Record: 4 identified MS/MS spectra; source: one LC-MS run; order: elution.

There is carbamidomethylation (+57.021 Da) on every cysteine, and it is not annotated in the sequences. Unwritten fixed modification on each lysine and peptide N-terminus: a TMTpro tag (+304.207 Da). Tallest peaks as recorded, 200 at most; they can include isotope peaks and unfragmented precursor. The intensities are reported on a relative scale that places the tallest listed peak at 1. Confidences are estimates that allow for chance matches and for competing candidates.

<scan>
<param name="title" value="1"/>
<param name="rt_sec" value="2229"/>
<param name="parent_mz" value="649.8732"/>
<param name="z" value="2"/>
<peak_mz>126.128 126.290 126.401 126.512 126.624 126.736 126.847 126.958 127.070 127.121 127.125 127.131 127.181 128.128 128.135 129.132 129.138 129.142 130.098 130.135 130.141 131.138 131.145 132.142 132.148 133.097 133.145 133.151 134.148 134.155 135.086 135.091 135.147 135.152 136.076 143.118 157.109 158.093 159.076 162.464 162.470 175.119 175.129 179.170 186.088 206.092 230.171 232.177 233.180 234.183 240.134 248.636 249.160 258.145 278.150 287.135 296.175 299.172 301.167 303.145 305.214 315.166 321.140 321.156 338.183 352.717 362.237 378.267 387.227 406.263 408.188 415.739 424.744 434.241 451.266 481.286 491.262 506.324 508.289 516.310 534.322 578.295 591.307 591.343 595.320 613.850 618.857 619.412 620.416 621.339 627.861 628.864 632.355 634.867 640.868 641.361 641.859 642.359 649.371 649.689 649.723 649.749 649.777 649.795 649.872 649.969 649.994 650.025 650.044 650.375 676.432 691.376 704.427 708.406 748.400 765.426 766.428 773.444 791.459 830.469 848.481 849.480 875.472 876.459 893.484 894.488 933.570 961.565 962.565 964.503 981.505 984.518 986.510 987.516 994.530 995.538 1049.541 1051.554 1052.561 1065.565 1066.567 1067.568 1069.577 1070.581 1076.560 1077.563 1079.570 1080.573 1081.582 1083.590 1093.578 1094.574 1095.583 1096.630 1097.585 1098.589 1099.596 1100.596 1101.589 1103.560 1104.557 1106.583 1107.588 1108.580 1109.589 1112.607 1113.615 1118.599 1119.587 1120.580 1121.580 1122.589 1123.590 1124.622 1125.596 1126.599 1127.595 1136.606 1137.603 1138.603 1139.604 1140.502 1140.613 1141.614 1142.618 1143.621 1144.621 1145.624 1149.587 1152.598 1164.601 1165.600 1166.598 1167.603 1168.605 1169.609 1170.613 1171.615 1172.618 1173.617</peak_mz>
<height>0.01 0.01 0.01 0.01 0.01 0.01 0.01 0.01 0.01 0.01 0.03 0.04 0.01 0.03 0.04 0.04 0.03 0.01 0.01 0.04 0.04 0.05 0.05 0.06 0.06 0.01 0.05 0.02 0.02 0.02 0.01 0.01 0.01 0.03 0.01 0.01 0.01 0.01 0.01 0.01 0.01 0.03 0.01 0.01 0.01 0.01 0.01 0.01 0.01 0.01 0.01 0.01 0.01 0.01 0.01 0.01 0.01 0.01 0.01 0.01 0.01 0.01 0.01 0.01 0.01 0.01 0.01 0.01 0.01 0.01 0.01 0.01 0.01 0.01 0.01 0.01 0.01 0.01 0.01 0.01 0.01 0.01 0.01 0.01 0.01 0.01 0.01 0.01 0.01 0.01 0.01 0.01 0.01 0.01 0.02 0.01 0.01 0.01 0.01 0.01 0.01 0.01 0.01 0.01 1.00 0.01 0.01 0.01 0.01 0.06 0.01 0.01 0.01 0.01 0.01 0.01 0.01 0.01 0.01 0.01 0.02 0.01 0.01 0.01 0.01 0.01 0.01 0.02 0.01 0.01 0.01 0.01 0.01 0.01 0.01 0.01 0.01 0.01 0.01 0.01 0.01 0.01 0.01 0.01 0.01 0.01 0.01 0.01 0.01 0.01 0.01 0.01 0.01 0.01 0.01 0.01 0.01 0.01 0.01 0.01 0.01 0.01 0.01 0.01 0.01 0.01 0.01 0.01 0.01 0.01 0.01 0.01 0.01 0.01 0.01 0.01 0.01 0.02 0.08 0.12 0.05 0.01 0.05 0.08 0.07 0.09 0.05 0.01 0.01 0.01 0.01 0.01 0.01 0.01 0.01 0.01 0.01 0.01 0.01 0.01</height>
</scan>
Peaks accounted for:
mz,ion
649.872,precursor++
132.142,reporter ion
132.148,reporter ion
133.145,reporter ion
131.138,reporter ion
131.145,reporter ion
129.132,reporter ion
130.141,reporter ion
130.135,reporter ion
128.135,reporter ion
127.131,reporter ion
175.119,y1+
128.128,reporter ion
127.125,reporter ion
129.138,reporter ion
135.152,reporter ion
961.565,b7+
848.481,b6+
134.148,reporter ion
134.155,reporter ion
640.868,precursor-H2O++
133.151,reporter ion
321.156,y2-NH3+
893.484,y8+
136.076,immonium Y
126.128,reporter ion
765.426,y7+
1124.622,b8+
591.343,b3+
406.263,b1+
704.427,b4+
791.459,b5+
158.093,y1-NH3+
933.570,a7+
641.361,precursor-NH3++
534.322,b2+
595.320,y5+
676.432,a4+
508.289,y4+
338.183,y2+
305.214,tag ion
876.459,y8-NH3+
708.406,y6+
578.295,y5-NH3+
830.469,b6-H2O+
1096.630,a8+
875.472,y8-H2O+
434.241,y3-NH3+
258.145,int. GLS
894.488,y8+ isotope
378.267,a1+
491.262,y4-NH3+
451.266,y3+
516.310,b2-H2O+
135.147,reporter ion
766.428,y7+ isotope
748.400,y7-NH3+
299.172,int. QGL
157.109,y1-H2O+
849.480,b6+ isotope
129.142,reporter ion
962.565,b7+ isotope
642.359,precursor-NH3++ 2nd isotope
773.444,b5-H2O+
315.166,int. GLSG
240.134,int. GLS-H2O
641.859,precursor-NH3++ isotope
127.121,reporter ion
691.376,y6-NH3+
506.324,a2+
Match: TQGLSGLYR
Assignment confidence: near certain

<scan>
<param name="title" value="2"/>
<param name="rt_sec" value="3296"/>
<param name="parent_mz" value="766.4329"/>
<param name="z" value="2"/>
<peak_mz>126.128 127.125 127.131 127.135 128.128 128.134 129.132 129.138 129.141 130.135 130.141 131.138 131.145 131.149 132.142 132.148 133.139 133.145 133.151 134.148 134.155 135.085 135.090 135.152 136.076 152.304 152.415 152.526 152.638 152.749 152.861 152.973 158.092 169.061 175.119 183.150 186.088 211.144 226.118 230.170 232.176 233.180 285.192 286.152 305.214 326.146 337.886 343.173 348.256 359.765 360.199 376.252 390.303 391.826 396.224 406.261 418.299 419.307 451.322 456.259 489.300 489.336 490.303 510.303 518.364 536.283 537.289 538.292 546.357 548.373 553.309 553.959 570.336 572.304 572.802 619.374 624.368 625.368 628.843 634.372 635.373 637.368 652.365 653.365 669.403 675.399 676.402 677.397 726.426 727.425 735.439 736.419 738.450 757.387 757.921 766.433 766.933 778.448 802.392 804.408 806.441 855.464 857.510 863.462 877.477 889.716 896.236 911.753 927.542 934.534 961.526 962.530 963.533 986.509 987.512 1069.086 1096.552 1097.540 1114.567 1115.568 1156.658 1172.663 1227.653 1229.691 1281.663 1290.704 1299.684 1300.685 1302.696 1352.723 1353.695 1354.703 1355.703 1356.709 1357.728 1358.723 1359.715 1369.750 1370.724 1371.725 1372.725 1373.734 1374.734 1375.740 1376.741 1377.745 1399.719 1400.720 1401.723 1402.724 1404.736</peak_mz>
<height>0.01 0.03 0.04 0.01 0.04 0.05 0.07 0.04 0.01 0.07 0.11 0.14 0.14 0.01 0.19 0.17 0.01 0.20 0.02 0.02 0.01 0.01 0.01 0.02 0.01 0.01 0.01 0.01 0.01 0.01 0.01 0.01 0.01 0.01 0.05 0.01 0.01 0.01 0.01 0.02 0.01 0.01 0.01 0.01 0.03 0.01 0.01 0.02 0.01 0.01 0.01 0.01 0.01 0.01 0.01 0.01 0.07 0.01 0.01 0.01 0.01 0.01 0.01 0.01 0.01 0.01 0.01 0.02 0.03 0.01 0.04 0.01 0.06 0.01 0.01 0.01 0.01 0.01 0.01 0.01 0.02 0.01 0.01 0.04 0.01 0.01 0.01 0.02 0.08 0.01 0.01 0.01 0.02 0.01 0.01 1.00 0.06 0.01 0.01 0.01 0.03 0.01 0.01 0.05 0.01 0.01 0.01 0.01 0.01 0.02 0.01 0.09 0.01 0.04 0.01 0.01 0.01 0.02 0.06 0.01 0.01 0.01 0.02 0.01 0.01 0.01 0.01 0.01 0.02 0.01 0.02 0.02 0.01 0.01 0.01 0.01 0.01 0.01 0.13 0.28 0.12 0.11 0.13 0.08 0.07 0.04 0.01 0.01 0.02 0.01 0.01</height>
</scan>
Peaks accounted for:
mz,ion
766.433,precursor++
133.145,reporter ion
132.142,reporter ion
132.148,reporter ion
131.138,reporter ion
131.145,reporter ion
130.141,reporter ion
962.530,b6+
726.426,y7+
129.132,reporter ion
418.299,b1+
130.135,reporter ion
570.336,y5+
766.933,precursor++ isotope
1114.567,y10+
128.134,reporter ion
863.462,b5+
175.119,y1+
127.131,reporter ion
553.309,y5-NH3+
986.509,y9+
129.138,reporter ion
128.128,reporter ion
806.441,b4+
305.214,tag ion
127.125,reporter ion
546.357,b2+
934.534,a6+
135.152,reporter ion
134.148,reporter ion
677.397,b3+
133.151,reporter ion
1097.540,y10-NH3+
343.173,y3-NH3+
158.092,y1-NH3+
390.303,a1+
855.464,y8+
396.224,int. PLGQ
134.155,reporter ion
126.128,reporter ion
360.199,y3+
1172.663,b8+
1096.552,y10-H2O+
757.921,precursor-NH3++
1115.568,y10+ isotope
186.088,int. GQ
669.403,y6+
183.150,int. PL-CO
1229.691,b9+
727.425,y7+ isotope
211.144,int. PL
963.533,b6+ isotope
131.149,reporter ion
987.512,y9+ isotope
778.448,a4+
286.152,y2-NH3+
133.139,reporter ion
456.259,y4-NH3+
518.364,a2+
127.135,reporter ion
129.141,reporter ion
Match: LQMEGVPLGQR
Assignment confidence: near certain

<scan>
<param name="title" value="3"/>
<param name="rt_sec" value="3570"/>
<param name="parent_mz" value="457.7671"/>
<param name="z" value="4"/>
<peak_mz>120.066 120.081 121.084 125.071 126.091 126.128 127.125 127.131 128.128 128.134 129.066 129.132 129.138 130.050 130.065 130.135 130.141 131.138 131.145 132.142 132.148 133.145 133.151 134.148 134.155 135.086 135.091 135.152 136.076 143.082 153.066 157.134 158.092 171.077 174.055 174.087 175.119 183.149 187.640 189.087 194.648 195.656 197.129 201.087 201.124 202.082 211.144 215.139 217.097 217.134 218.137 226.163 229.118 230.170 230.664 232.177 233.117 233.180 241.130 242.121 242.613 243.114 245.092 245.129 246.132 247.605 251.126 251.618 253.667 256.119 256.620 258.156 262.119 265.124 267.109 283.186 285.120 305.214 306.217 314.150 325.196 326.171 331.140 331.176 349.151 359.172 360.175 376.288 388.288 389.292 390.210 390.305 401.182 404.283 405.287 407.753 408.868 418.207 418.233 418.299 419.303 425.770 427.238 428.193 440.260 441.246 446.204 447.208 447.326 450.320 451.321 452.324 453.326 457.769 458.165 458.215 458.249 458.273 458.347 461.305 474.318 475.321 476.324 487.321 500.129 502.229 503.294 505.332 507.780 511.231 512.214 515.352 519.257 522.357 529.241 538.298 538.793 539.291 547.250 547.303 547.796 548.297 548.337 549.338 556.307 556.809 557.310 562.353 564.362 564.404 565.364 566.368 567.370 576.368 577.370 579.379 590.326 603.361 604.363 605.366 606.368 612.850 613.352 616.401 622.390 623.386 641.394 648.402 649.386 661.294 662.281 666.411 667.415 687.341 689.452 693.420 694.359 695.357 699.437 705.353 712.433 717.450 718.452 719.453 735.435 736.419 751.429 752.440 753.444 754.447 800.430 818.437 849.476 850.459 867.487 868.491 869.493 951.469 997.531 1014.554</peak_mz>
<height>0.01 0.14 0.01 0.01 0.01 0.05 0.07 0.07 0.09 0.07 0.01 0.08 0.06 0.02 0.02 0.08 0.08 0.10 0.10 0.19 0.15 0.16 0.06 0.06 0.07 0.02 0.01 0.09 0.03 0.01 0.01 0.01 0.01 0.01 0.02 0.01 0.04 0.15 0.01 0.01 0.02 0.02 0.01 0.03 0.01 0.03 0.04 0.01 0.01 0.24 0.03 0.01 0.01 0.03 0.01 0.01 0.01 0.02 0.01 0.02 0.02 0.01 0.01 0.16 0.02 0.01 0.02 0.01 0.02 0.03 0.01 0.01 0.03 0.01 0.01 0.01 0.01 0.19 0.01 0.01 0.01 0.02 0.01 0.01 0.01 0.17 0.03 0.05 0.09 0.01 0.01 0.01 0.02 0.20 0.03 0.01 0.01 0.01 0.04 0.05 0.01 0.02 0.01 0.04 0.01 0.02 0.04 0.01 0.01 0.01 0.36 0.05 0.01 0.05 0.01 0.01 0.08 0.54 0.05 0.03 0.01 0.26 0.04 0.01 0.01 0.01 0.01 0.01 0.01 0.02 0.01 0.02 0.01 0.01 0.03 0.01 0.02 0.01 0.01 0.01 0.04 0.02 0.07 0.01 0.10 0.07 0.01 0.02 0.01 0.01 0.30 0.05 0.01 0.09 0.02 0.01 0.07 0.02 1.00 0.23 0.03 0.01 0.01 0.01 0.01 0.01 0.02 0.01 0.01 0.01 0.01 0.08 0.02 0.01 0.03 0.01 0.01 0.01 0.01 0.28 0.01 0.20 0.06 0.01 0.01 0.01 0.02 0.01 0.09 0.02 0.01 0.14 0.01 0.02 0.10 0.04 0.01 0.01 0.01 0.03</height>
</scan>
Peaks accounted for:
mz,ion
604.363,b3+
451.321,y1+
565.364,y2+
475.321,b2+
217.134,int. PF-CO
605.366,b3+ isotope
404.283,b1+
717.450,b4+
305.214,tag ion
132.142,reporter ion
359.172,int. PFN
133.145,reporter ion
245.129,int. PF
183.149,int. IP-CO
132.148,reporter ion
120.081,immonium F
556.307,y7++
867.487,y5+
131.138,reporter ion
131.145,reporter ion
135.152,reporter ion
753.444,y4+
128.128,reporter ion
576.368,a3+
130.141,reporter ion
130.135,reporter ion
129.132,reporter ion
666.411,y3+
127.131,reporter ion
128.134,reporter ion
127.125,reporter ion
548.337,y2-NH3+
134.155,reporter ion
556.809,y7++ isotope
133.151,reporter ion
718.452,b4+ isotope
129.138,reporter ion
134.148,reporter ion
126.128,reporter ion
457.769,precursor++++
452.324,y1+ isotope
566.368,y2+ isotope
376.288,a1+
476.324,b2+ isotope
211.144,int. IP
446.204,int. PFNS
547.796,y7-NH3++
868.491,y5+ isotope
202.082,int. NS
262.119,int. FN
360.175,int. PFN isotope
218.137,int. PF-CO isotope
201.087,int. AE
606.368,b3+ 2nd isotope
689.452,a4+
1014.554,y6+
405.287,b1+ isotope
754.447,y4+ isotope
850.459,y5-NH3+
548.297,y7-NH3++ isotope
577.370,a3+ isotope
246.132,int. PF isotope
667.415,y3+ isotope
306.217,tag ion isotope
549.338,y2-NH3+ isotope
547.303,y7-H2O++
171.077,int. ST-H2O
226.163,y1++
283.186,y2++
649.386,y3-NH3+
507.780,y6++
557.310,y7++ 2nd isotope
736.419,y4-NH3+
331.140,int. FNS-H2O
849.476,y5-H2O+
349.151,int. FNS
174.087,int. NS-CO
648.402,y3-H2O+
547.250,int. PFNST
447.208,int. PFNS isotope
735.435,y4-H2O+
719.453,b4+ 2nd isotope
613.352,y8++ isotope
661.294,int. PFNSTN
997.531,y6-NH3+
189.087,int. ST
453.326,y1+ 2nd isotope
869.493,y5+ 2nd isotope
612.850,y8++
567.370,y2+ 2nd isotope
699.437,b4-H2O+
325.196,y3-NH3++
447.326,a2+
121.084,immonium F isotope
Match: VAEIPFNSTNK
Assignment confidence: near certain

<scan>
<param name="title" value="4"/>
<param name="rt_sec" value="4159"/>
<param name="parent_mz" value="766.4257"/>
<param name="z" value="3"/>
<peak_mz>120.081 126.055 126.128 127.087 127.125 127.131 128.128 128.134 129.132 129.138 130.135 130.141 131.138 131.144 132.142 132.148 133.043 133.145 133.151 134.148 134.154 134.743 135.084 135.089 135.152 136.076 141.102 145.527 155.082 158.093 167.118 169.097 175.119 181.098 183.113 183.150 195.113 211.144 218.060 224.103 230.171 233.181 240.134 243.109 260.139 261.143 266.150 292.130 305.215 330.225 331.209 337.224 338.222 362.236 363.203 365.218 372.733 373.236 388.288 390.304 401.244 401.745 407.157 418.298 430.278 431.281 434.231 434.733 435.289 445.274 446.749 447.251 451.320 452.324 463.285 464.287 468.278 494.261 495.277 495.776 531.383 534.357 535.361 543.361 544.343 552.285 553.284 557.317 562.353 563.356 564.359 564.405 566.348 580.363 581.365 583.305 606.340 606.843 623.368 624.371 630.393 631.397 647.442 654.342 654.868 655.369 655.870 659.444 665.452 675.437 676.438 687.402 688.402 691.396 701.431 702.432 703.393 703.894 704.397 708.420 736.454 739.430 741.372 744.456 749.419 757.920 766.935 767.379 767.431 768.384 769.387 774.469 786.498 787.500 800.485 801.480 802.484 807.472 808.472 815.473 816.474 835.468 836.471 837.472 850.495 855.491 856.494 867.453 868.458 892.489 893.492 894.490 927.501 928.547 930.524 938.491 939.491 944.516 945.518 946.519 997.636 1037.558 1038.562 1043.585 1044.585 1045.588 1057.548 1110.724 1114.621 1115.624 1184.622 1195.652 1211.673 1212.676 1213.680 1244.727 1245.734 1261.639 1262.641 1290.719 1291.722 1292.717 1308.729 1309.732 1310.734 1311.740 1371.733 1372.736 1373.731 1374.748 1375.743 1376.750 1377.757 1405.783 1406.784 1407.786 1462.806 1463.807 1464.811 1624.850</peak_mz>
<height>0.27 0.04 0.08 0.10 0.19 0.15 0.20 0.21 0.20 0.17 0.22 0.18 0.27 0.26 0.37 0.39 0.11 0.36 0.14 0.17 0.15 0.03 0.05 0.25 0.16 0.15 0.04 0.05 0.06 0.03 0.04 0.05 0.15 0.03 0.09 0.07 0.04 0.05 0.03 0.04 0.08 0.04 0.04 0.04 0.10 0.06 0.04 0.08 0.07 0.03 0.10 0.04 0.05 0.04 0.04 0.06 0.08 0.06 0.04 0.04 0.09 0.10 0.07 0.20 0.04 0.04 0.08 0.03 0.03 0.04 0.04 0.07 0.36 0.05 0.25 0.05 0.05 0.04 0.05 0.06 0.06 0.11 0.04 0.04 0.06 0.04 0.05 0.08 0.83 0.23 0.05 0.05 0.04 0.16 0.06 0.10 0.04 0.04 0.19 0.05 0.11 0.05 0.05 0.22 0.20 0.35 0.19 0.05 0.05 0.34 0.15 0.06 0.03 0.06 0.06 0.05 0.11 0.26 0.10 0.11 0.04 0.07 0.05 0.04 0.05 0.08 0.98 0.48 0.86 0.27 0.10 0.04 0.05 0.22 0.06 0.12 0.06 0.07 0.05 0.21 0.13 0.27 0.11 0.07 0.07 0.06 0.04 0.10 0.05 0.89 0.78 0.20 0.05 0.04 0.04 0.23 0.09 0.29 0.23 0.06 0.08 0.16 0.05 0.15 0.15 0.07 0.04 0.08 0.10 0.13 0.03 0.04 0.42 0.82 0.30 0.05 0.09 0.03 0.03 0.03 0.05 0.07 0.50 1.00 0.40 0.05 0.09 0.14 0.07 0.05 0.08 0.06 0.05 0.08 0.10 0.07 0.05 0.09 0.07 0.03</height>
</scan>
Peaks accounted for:
mz,ion
892.489,b6+
562.353,b3+
893.492,b6+ isotope
1308.729,y13+
1211.673,y12+
132.148,reporter ion
132.142,reporter ion
133.145,reporter ion
675.437,b4+
944.516,y9+
835.468,b5+
131.138,reporter ion
131.144,reporter ion
463.285,b2+
945.518,y9+ isotope
563.356,b3+ isotope
130.135,reporter ion
815.473,y8+
128.134,reporter ion
128.128,reporter ion
654.868,y13++
129.132,reporter ion
894.490,b6+ 2nd isotope
127.125,reporter ion
130.141,reporter ion
134.148,reporter ion
129.138,reporter ion
135.152,reporter ion
175.119,y1+
134.154,reporter ion
676.438,b4+ isotope
1044.585,y10+ isotope
1043.585,y10+
127.131,reporter ion
133.151,reporter ion
816.474,y8+ isotope
1115.624,y11+ isotope
836.471,b5+ isotope
703.393,y14++
133.043,immonium C(cam)
630.393,y6+
534.357,a3+
1406.784,y14+ isotope
331.209,y3+
1114.621,y11+
1405.783,y14+
126.128,reporter ion
807.472,a5+
305.215,tag ion
1407.786,y14+ 2nd isotope
837.472,b5+ 2nd isotope
1045.588,y10+ 2nd isotope
1292.717,y13-H2O+ 2nd isotope
544.343,b3-H2O+
701.431,y7+
946.519,y9+ 2nd isotope
365.218,int. PPAV
564.359,b3+ 2nd isotope
1291.722,y13-H2O+ isotope
647.442,a4+
1462.806,y15+
702.432,y7+ isotope
631.397,y6+ isotope
464.287,b2+ isotope
808.472,a5+ isotope
445.274,b2-H2O+
362.236,b1+
606.843,y12++ isotope
430.278,y4+
363.203,int. PPPA
266.150,int. PPA
543.361,y5+
494.261,int. PPAVE
606.340,y12++
535.361,a3+ isotope
158.093,y1-NH3+
435.289,a2+
1290.719,y13-H2O+
Match: GTVLCGPPPAVENASLVGVR
Assignment confidence: near certain

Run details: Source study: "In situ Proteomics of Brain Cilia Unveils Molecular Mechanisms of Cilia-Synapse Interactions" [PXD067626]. The analysed material came from Mus musculus. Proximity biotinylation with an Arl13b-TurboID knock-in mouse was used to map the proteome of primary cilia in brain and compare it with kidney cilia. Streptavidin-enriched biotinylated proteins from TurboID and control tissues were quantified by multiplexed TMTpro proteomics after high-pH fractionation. Recorded for this sample: extract: streptavidin-enriched biotinylated proteins; fraction: fraction 7. Proteolytic enzyme: trypsin. The experiment used HCD for fragmentation.